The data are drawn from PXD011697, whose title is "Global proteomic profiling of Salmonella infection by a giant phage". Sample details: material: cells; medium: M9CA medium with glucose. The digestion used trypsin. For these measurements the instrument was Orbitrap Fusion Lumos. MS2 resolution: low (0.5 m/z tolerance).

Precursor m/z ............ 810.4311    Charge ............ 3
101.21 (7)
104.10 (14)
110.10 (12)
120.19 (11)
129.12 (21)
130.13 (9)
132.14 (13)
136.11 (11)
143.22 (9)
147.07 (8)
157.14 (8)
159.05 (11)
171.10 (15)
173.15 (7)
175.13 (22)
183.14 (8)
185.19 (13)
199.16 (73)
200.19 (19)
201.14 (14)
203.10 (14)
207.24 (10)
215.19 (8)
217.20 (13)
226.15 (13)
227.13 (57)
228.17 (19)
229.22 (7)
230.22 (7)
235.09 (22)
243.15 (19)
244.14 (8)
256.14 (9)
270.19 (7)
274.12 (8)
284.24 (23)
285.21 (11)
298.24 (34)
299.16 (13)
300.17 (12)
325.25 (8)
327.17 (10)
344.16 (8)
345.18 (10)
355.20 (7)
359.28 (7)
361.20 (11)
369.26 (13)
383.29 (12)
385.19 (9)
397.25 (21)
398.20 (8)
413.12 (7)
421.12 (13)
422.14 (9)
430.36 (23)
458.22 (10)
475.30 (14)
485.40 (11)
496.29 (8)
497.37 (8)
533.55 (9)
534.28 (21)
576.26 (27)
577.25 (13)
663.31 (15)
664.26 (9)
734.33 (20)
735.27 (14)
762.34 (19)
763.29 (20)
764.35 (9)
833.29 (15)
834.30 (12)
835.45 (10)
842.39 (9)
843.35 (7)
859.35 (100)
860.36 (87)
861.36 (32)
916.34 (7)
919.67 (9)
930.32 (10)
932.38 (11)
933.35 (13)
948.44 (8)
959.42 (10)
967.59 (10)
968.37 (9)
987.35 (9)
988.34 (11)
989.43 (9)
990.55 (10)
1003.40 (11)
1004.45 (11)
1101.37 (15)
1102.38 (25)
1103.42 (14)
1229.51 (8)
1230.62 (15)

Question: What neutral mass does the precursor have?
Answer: 2428.271 Da, where the mass equals 3 times (m/z − 1.00728).

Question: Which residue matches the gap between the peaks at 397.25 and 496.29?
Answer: The separation is 99.04, consistent with valine (V) at residue mass 99.07.

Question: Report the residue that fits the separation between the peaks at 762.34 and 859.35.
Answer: Measured gap 97.01 versus residue mass 97.05: a match to proline (P).

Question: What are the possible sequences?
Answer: ILAVVPHGEIEAVNQPWTNWR - very high, 99%

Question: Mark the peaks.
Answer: 175.13 y1; 361.20 y2; 475.30 y3; 576.26 y4; 762.34 y5; 859.35 y6; 430.36 y6(2+); 987.35 y7; 967.59 y16(2+); 227.13 b2; 298.24 b3; 397.25 b4; 496.29 b5; 157.14 y1-H2O; 344.16 y2-NH3; 458.22 y3-NH3; 842.39 y6-NH3; 199.16 a2; 270.19 a3; 369.26 a4; 110.10 H immonium; 159.05 W immonium; 398.20 b4 isotope; 577.25 y4 isotope

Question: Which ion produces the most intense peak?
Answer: Identity of m/z 859.35: y6 - the last 6 residues (PWTNWR), charge 1+.

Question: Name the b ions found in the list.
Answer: b2, b3, b4 and b5.

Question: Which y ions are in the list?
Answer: y1, y2, y3, y4, y5, y6, y7 and y16.